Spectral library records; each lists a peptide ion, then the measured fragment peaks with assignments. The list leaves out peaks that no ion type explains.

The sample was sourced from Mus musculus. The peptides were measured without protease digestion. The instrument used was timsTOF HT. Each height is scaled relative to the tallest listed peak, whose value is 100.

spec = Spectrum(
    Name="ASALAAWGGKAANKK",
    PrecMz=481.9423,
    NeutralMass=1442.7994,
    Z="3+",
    peak_list=[(212.104, 6, "b3-H2O"), (372.168, 6, "int(AWGG)"), (405.573, 7, "y12+++"), (480.275, 34, "y9++"), (515.796, 29, "y10++"), (551.316, 100, "y11++"), (607.859, 22, "y12++"), (643.371, 75, "y13++"), (686.892, 27, "y14++"), (716.447, 9, "y7"), (773.462, 51, "y8"), (942.538, 8, "y9-NH3"), (959.554, 15, "y9"), (1101.611, 7, "y11")]
)
Chance of being right: 99%

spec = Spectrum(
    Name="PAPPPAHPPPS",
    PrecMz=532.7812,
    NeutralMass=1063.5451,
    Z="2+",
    peak_list=[(363.203, 20, "b4"), (397.213, 74, "y4"), (448.733, 100, "y9++"), (513.280, 11, "b6-H2O"), (702.356, 38, "y7"), (765.399, 18, "b8"), (799.417, 53, "y8"), (896.452, 28, "y9")]
)
Chance of being right: 99%